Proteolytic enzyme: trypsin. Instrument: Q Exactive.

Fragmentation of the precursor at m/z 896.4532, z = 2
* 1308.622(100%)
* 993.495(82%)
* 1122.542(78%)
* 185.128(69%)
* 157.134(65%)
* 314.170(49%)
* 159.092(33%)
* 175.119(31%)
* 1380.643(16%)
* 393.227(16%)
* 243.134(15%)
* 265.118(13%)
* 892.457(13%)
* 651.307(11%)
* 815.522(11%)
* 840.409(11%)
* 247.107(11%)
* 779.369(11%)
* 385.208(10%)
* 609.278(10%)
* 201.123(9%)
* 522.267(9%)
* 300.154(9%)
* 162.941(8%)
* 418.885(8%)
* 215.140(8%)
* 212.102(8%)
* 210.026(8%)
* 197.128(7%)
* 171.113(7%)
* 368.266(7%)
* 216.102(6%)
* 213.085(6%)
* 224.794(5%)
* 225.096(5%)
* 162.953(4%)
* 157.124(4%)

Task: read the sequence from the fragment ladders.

Precursor m/z 896.4532, charge 2+, neutral mass 1790.892 Da.

y series from the C-terminal end, starting value H2O + H+ (19.018):
y1 175.119: +156.101 = R
y3 393.227: +218.108 = a gap, perhaps A + F
y4 522.267: +129.040 = E
y5 651.307: +129.040 = E
y6 779.369: +128.062 = Q
y7 892.457: +113.088 = L/I
y8 993.495: +101.038 = T
y9 1122.542: +129.047 = E
y10 1308.622: +186.080 = W
Beyond the last y ion, up to the whole peptide (MH+): 483.28 = a gap of unknown composition

The b series is read from the N-terminus and starts from a proton (1.007):
b2 185.128: +184.121 = a gap, perhaps A + L/I
b3 314.170: +129.042 = E

From b 314.170, y 1308.622 and the neutral mass: 170.11 = a gap, perhaps A + V, or G + L/I

So far the sequence reads [184.121 Da]E[170.11 Da]WETLQEE[218.108 Da]R, with masses in place of the unread parts. L = Leu or Ile.

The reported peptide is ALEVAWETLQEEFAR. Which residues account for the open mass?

- AL: calculated 184.121, observed 184.121
- VA: calculated 170.106, observed 170.11
- FA: calculated 218.106, observed 218.108
Peptide mass: 1790.884 Da (calculated).

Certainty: 99%
Fragment assignments:
y10	1308.622
y8	993.495
y9	1122.542
b2	185.128
a2	157.134
b3	314.170
imm. W	159.092
y1	175.119
y3	393.227
int(LE)	243.134
y7	892.457
y5	651.307
y6	779.369
y4	522.267
int(EVA)	300.154
int(TL)	215.140
int(TL-H2O)	197.128
int(VA)	171.113